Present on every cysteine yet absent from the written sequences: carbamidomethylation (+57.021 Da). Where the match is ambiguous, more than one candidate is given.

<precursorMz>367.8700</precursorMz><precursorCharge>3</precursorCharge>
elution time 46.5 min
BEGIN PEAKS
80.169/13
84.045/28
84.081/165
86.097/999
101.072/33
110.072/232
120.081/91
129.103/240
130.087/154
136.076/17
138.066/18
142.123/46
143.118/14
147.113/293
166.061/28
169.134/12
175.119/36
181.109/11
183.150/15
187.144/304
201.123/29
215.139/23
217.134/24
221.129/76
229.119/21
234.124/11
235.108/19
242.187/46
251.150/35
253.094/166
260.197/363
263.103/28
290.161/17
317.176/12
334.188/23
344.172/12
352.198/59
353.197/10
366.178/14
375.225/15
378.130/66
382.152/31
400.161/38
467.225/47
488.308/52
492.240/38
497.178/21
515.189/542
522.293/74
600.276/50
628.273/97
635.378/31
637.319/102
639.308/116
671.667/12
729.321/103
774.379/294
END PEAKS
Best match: ITIHDFDIK, near certain
Formula: C51H80N12O15 | Monoisotopic mass: 1100.5866 Da | Bond coverage: 7 of 8 | Order taken from the database: I1-T2
Annotation:
- imm. K-NH3, 84.081
- imm. L/I, 86.097
- imm. H, 110.072
- imm. F, 120.081
- y1-H2O, 129.103
- y1-NH3, 130.087
- y1, 147.113
- a2, 187.144
- internal DI-CO, 201.123
- b2, 215.139
- internal DI, 229.119
- internal DF-CO, 235.108
- y2-H2O, 242.187
- internal IH, 251.150
- internal HD, 253.094
- y2, 260.197
- internal DF, 263.103
- internal TIH-H2O, 334.188
- internal TIH, 352.198
- internal IHD, 366.178
- y3, 375.225
- internal DFD, 378.130
- internal HDF, 400.161
- internal TIHD, 467.225
- internal HDFD, 515.189
- y4, 522.293
- y5, 637.319
- y6, 774.379

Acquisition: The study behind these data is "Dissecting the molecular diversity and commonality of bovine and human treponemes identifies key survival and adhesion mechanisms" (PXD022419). Cleavage enzyme: trypsin. The experiment used Q Exactive as its mass spectrometer.